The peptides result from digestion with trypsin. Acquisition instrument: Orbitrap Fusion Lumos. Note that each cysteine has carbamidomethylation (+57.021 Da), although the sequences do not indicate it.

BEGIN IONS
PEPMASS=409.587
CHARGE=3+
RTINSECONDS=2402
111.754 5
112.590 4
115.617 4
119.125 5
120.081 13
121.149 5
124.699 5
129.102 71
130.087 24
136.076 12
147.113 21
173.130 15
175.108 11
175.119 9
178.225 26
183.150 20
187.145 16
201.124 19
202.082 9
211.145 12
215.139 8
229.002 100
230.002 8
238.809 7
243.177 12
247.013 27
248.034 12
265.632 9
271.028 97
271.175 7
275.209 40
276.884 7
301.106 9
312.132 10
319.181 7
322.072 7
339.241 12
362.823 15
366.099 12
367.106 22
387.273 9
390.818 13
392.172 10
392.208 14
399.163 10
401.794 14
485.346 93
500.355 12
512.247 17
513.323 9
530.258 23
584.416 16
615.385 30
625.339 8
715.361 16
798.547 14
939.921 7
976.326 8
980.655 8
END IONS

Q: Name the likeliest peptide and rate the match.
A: LSNNTLVPIKK
Reliability: 99%
Also possible: n/a

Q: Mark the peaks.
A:
ion	m/z
y1-H2O	129.10
y1-NH3	130.09
y1	147.11
a2	173.13
b2	201.12
y4++	243.18
y2	275.21
internal PIK	339.24
y4	485.35
b5-H2O	512.25
b5	530.26
y5	584.42
y7	798.55

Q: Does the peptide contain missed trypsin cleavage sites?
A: 1 left uncut: after K10.

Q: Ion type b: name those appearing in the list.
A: b2 and b5.